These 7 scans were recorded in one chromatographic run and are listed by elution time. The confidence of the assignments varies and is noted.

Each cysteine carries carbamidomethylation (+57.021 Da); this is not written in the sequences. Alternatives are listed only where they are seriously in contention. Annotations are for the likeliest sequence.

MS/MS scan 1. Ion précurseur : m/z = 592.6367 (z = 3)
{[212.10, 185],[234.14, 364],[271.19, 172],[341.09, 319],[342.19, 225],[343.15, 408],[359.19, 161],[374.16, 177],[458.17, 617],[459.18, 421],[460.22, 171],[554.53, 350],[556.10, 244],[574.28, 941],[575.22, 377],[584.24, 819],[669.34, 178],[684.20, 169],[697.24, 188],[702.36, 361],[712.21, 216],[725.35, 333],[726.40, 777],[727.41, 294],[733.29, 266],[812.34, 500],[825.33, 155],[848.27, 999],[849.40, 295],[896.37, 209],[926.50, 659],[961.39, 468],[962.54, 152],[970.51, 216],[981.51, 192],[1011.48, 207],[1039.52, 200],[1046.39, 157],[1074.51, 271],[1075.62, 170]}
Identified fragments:
m/z 234.14: y2 +SK
m/z 574.28: y5 +PNE
m/z 702.36: y6 +K
m/z 554.53: y15+++
m/z 733.29: b7
m/z 848.27: b8 +D
m/z 961.39: b9 +L
m/z 1074.51: b10 +I
m/z 575.22: y5 isotope
m/z 849.40: b8 isotope
m/z 962.54: b9 isotope
m/z 1075.62: b10 isotope
First choice: DFREAGGDLIKPNESK
Assignment confidence: 90%

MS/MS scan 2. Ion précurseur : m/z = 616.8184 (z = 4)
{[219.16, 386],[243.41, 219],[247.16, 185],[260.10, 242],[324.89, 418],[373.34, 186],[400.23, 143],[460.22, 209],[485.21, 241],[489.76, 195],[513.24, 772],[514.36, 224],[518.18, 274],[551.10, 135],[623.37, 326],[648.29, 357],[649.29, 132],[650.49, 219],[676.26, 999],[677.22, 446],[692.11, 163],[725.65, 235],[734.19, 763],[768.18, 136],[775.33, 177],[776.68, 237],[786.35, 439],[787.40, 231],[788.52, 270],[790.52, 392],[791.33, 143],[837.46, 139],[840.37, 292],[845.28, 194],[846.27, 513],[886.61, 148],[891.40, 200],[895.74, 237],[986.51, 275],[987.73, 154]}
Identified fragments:
m/z 260.10: y2 +LK
m/z 373.34: y3 +L
m/z 460.22: y4 +S
m/z 623.37: y5 +Y
m/z 786.35: y6 +Y
m/z 788.52: y13++
m/z 845.28: y14++ +N
m/z 400.23: b4
m/z 513.24: b5 +L
m/z 775.33: b7 +YV
m/z 734.19: b13++
m/z 489.76: b13+++
m/z 790.52: b14++ +L
m/z 840.37: b15++ +V
m/z 485.21: a5
m/z 648.29: a6
m/z 676.26: b6 or b12++
m/z 514.36: b5 isotope
m/z 787.40: y6 isotope
First choice: ARDGLYVNGMHHDLVYYSLLK
Assignment confidence: 99%

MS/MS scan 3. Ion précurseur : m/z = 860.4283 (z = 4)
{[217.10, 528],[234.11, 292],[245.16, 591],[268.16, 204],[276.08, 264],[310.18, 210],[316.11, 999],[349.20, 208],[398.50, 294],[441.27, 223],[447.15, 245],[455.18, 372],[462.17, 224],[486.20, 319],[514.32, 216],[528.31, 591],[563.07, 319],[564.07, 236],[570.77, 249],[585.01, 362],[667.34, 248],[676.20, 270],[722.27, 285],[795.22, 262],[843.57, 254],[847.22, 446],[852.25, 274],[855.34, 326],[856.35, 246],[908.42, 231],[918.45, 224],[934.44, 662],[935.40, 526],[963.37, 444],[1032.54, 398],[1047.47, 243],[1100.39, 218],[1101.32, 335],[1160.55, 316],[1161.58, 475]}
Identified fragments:
m/z 462.17: y4
m/z 722.27: y6 +ME
m/z 934.44: y8 +PD
m/z 1047.47: y9 +L
m/z 855.34: y15++
m/z 570.77: y15+++
m/z 963.37: y17++ +NT
m/z 1100.39: y19++ +FQ
m/z 310.18: b3 +ATH
m/z 667.34: b6 +PLF
m/z 795.22: b7 +Q
m/z 398.50: b7++
m/z 908.42: b8 +I
m/z 455.18: b8++
m/z 528.31: b9++ +M[+15.9949]
m/z 585.01: b10++ +L
First choice: ATHPLFQIM[+15.9949]LAFQNTPDAELHLPDMESSLR
Assignment confidence: 90%

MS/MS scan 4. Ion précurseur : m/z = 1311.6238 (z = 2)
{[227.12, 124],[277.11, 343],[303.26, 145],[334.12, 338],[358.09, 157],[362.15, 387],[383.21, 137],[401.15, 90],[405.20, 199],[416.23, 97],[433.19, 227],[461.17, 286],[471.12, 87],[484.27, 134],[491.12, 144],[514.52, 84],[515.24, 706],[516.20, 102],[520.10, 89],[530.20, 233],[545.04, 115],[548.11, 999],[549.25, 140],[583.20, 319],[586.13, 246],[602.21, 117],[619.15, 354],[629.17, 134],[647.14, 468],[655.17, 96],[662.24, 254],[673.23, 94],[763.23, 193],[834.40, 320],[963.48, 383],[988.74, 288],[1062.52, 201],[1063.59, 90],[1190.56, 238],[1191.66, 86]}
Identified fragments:
m/z 303.26: y3 +GVK
m/z 515.24: y5 +PD
m/z 662.24: y6 +F
m/z 763.23: y7 +T
m/z 834.40: y8 +A
m/z 963.48: y9 +E
m/z 1062.52: y10 +V
m/z 1190.56: y11 +Q
m/z 988.74: y18++
m/z 362.15: b3 +DVM[+15.9949]
m/z 491.12: b4 +E
m/z 548.11: b5 +G
m/z 647.14: b6 +V
m/z 401.15: y4-NH3
m/z 530.20: b5-H2O
m/z 629.17: b6-H2O
m/z 334.12: a3
m/z 520.10: a5
m/z 619.15: a6
m/z 516.20: y5 isotope
m/z 549.25: b5 isotope
m/z 1063.59: y10 isotope
m/z 1191.66: y11 isotope
First choice: DVM[+15.9949]EGVPEMLDSIQVEATFPDGVK
Assignment confidence: 99%

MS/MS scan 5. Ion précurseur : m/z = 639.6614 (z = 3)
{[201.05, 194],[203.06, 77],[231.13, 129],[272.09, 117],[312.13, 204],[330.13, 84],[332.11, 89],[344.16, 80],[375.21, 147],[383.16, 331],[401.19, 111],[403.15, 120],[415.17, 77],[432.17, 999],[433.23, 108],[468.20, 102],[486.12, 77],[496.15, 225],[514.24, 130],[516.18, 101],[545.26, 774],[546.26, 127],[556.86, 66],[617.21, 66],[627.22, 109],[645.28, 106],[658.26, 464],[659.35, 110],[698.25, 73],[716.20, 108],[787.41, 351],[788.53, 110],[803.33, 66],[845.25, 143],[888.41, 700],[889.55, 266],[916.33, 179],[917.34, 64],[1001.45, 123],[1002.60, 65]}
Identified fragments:
m/z 375.21: y3 +AER
m/z 432.17: y4 +G
m/z 545.26: y5 +I
m/z 658.26: y6 +I
m/z 787.41: y7 +E
m/z 888.41: y8 +T
m/z 1001.45: y9 +I
m/z 201.05: b2 +EA
m/z 330.13: b3 +E
m/z 401.19: b4 +A
m/z 514.24: b5 +I
m/z 645.28: b6 +M
m/z 716.20: b7 +A
m/z 845.25: b8 +E
m/z 916.33: b9 +A
m/z 415.17: y4-NH3
m/z 312.13: b3-H2O
m/z 383.16: b4-H2O
m/z 496.15: b5-H2O
m/z 627.22: b6-H2O
m/z 698.25: b7-H2O
m/z 556.86: b11-H2O++
m/z 486.12: a5
m/z 617.21: a6
m/z 433.23: y4 isotope
m/z 546.26: y5 isotope
m/z 659.35: y6 isotope
m/z 788.53: y7 isotope
m/z 889.55: y8 isotope
m/z 917.34: b9 isotope
m/z 1002.60: y9 isotope
First choice: EAEAIMAEAITEIIGAER
Assignment confidence: 99%

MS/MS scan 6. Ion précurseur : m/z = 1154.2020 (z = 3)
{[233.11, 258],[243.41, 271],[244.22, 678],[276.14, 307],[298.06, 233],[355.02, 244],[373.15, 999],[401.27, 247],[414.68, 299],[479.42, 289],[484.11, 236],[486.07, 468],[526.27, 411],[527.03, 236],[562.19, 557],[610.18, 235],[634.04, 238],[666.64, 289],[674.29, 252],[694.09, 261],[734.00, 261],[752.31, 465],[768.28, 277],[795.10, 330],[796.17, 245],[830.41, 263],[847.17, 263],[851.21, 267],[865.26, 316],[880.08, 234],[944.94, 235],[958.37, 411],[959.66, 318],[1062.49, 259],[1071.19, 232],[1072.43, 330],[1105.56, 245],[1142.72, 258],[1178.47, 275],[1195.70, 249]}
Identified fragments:
m/z 694.09: y6
m/z 795.10: y7 +T
m/z 276.14: b2 +FQ
m/z 1072.43: b9
m/z 610.18: a5
First choice: FQFSQSSFLPDYADPISFLEAFQTGNSM[+15.9949]NR
Assignment confidence: 60%
Competing matches: another sequence or form (prob. 40%)

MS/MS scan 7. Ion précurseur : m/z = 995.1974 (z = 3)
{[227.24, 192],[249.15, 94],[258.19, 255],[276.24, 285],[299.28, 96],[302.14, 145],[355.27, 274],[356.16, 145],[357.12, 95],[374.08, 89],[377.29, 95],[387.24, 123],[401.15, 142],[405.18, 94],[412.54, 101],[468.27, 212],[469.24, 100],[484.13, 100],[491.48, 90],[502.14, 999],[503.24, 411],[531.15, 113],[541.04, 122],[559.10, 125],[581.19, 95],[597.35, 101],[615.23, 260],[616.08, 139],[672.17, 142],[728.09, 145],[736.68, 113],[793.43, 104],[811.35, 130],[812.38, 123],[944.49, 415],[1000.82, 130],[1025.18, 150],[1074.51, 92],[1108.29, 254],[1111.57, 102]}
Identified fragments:
m/z 276.24: y2 +EK
m/z 405.18: y3 +E
m/z 502.14: y4 +P
m/z 615.23: y5 +L
m/z 944.49: y16++
m/z 227.24: b2 +IL
m/z 355.27: b3 +Q
m/z 468.27: b4 +L
m/z 581.19: b5 +L
m/z 736.68: b14++
m/z 258.19: y2-H2O
m/z 484.13: y4-H2O
m/z 597.35: y5-H2O
m/z 503.24: y4 isotope
m/z 616.08: y5 isotope
First choice: ILQLLQTASAGEDMLIGQMELLLPEEK
Assignment confidence: 90%

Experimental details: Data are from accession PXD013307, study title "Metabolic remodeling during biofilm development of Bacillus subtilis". Organism: Bacillus subtilis subsp. subtilis NCIB 3610 = ATCC 6051 = DSM 10. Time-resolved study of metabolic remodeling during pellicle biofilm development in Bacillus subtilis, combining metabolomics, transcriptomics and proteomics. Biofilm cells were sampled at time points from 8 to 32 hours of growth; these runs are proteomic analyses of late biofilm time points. Protein digestion was performed with trypsin. Fragmentation used: HCD. Low-resolution MS/MS; allow 0.5 m/z on fragment masses.